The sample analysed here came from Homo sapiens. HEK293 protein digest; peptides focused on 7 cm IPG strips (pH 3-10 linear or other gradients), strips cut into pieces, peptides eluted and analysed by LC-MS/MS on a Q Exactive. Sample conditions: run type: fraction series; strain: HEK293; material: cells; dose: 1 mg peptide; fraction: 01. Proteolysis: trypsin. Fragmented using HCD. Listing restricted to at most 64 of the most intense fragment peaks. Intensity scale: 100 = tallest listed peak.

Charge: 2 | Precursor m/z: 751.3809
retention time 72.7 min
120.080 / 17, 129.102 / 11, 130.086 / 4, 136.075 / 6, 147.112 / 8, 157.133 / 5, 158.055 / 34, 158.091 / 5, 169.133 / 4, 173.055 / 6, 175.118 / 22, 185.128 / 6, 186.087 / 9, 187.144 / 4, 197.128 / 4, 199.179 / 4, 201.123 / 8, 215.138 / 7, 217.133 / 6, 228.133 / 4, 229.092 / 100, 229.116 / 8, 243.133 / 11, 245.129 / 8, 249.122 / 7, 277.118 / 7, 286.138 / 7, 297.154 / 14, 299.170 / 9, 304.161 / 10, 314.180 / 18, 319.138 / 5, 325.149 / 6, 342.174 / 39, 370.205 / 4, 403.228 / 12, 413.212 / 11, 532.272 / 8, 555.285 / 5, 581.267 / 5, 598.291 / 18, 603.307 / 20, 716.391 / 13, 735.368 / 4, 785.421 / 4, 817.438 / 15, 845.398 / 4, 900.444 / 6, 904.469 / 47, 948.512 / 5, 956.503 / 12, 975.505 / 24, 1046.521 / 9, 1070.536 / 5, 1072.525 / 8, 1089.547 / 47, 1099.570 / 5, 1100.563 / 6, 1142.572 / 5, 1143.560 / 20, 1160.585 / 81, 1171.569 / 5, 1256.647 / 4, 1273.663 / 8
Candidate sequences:
1) (+43.01)-NAIANASTLAEVER 99%
Mods: carbamylation on the N-terminus
Monoisotopic mass: 1500.7532 Da
Precursor mass error: -4.0 ppm
Matched intensity: 77%
Protein: U2 small nuclear ribonucleoprotein A' (SNRPA1, P09661)
Residues: 206-219
Taxon: Homo sapiens
Neutral mass: 1500.747 Da
Matched peaks:
120.080 / 17 [unknown], 129.102 / 11 [unknown], 130.086 / 4 [unknown], 136.075 / 6 [unknown], 147.112 / 8 [unknown], 157.133 / 5 [int AI-CO], 158.055 / 34 [b1], 158.091 / 5 [y1-NH3], 169.133 / 4 [unknown], 173.055 / 6 [unknown], 175.118 / 22 [y1], 185.128 / 6 [int AI], 186.087 / 9 [int AN], 187.144 / 4 [int TL-CO], 197.128 / 4 [int TL-H2O], 199.179 / 4 [unknown], 201.123 / 8 [int EV-CO], 215.138 / 7 [int TL], 217.133 / 6 [unknown], 228.133 / 4 [unknown], 229.092 / 100 [b2], 229.116 / 8 [int EV], 243.133 / 11 [unknown], 245.129 / 8 [unknown], 249.122 / 7 [unknown], 277.118 / 7 [unknown], 286.138 / 7 [unknown], 297.154 / 14 [unknown], 299.170 / 9 [int IAN], 304.161 / 10 [y2], 314.180 / 18 [a3], 319.138 / 5 [unknown], 325.149 / 6 [b3-NH3], 342.174 / 39 [b3], 370.205 / 4 [int AIAN], 403.228 / 12 [y3], 413.212 / 11 [b4], 532.272 / 8 [y4], 555.285 / 5 [unknown], 581.267 / 5 [b6-NH3], 598.291 / 18 [b6], 603.307 / 20 [y5], 716.391 / 13 [y6], 735.368 / 4 [unknown], 785.421 / 4 [unknown], 817.438 / 15 [y7], 845.398 / 4 [unknown], 900.444 / 6 [unknown], 904.469 / 47 [y8], 948.512 / 5 [unknown], 956.503 / 12 [unknown], 975.505 / 24 [y9], 1046.521 / 9 [unknown], 1070.536 / 5 [unknown], 1072.525 / 8 [y10-NH3], 1089.547 / 47 [y10], 1099.570 / 5 [unknown], 1100.563 / 6 [unknown], 1142.572 / 5 [y11-H2O], 1143.560 / 20 [y11-NH3], 1160.585 / 81 [y11], 1171.569 / 5 [unknown], 1256.647 / 4 [y12-NH3], 1273.663 / 8 [y12]